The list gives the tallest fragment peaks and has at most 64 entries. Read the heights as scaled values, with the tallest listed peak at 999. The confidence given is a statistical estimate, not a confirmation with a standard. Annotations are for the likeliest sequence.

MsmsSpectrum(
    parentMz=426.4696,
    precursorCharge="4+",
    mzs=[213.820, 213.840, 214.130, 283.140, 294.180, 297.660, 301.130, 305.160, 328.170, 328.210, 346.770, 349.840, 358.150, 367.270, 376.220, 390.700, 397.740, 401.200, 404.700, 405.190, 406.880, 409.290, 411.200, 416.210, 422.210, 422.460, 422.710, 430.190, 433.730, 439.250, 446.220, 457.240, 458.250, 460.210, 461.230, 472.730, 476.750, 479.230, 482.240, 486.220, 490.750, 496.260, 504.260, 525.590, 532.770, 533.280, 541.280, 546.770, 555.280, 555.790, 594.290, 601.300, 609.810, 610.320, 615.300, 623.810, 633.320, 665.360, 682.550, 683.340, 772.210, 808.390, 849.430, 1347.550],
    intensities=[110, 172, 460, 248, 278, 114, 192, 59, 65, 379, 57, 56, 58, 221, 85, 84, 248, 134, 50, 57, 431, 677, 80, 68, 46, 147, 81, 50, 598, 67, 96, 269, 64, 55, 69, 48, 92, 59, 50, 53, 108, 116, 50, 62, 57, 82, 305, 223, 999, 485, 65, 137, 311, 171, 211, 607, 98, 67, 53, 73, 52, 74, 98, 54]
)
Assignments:
b2: 214.130
int(GPQ): 283.140
y2: 294.180
int(GHY): 358.150
b7^2: 376.220
b11^3: 416.210
y10^3: 422.210
b8^2: 433.730
y3: 457.240
b5-NH3: 479.230
b5: 496.260
b10-NH3^2: 546.770
b10^2: 555.280
b11-NH3^2: 615.300
b11^2: 623.810
b8-NH3: 849.430
Putative peptide: RGPQGVRDWGHYFK (prob. 99%)
Modifications: none
Formula: C78H111N25O19
Error: +0.3 ppm
Cleavages seen: 8 of 13
Protein match: Keratin, type I cytoskeletal 18 (Krt18, Q5BJY9)
Position in protein: 111-124

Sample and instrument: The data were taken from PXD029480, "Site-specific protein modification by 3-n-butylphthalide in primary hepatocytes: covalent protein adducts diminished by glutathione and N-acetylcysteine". The sample was prepared from Rattus norvegicus. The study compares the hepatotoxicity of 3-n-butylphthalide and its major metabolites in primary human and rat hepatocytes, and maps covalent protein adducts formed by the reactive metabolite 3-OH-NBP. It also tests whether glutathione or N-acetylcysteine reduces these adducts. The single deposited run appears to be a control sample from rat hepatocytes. Digestion enzyme: trypsin. The instrument used was Q Exactive HF-X.